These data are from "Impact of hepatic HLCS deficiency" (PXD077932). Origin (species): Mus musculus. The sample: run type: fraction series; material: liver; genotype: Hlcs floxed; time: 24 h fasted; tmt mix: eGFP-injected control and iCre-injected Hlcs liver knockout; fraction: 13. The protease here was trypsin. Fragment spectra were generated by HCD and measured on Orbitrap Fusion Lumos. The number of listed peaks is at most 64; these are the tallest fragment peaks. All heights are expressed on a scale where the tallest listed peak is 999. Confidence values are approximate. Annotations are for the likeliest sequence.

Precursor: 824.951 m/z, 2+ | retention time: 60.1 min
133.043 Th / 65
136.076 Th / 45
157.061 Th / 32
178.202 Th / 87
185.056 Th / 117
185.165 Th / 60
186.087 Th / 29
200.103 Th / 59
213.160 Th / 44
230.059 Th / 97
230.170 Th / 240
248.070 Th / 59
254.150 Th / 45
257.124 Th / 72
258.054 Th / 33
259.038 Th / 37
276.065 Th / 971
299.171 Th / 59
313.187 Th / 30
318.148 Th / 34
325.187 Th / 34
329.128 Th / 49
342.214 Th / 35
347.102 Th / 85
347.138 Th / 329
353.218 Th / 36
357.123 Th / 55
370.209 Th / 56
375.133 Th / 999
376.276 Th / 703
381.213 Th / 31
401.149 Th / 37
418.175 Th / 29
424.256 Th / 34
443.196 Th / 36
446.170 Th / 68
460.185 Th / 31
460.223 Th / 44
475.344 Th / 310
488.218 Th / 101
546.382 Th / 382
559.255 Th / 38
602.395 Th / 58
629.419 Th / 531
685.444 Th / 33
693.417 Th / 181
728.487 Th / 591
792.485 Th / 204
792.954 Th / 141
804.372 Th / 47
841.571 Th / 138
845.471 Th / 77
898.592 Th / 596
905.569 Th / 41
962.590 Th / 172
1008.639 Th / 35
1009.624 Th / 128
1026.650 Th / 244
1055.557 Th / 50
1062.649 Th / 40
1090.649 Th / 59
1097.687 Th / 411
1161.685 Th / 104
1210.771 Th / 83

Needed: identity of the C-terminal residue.
Lysine, i.e. K.

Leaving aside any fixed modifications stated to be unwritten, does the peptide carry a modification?
Yes. Mods: carbamidomethylation on C1, oxidation on M10 and a TMT 6/10/11-plex tag on K13.

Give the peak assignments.
y1 +K(tmt) at 376.276; y2 +V at 475.344; y3 +A at 546.382; y4 +M(ox) at 693.417; y5 +V at 792.485; y6 +I at 905.569; y7 +G at 962.590; y8 +Q at 1090.649; y9 +A at 1161.685; b2 +C(cam)D at 276.065; b3 +V at 375.133; b4 +I at 488.218; b5 +A at 559.255; y4-CH4SO at 629.419; y5-CH4SO at 728.487; y6-CH4SO at 841.571; y7-CH4SO at 898.592; y8-CH4SO at 1026.650; y9-CH4SO at 1097.687; y10-CH4SO at 1210.771; b2-H2O at 258.054; b3-H2O at 357.123; a1 at 133.043; a2 at 248.070; a3 at 347.138; a4 at 460.223; prec-CH4SO(2+) at 792.954; internal VI-CO at 185.165; internal QG at 186.087; internal AQ at 200.103; internal VI at 213.160; internal AQG at 257.124; internal QGI at 299.171; internal IAQ at 313.187; internal VM(ox)A at 318.148; internal IAQG at 370.209; intact tag at 230.170

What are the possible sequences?
C(cam)DVIAQGIVM(ox)AVK(tmt)
Chance of being right: 0.99

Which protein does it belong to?
Succinate--CoA ligase [ADP-forming] subunit beta, mitochondrial (Sucla2, Q9Z2I9), residues 384 to 396.

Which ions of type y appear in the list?
y1, y2, y3, y4, y5, y6, y7, y8 and y9.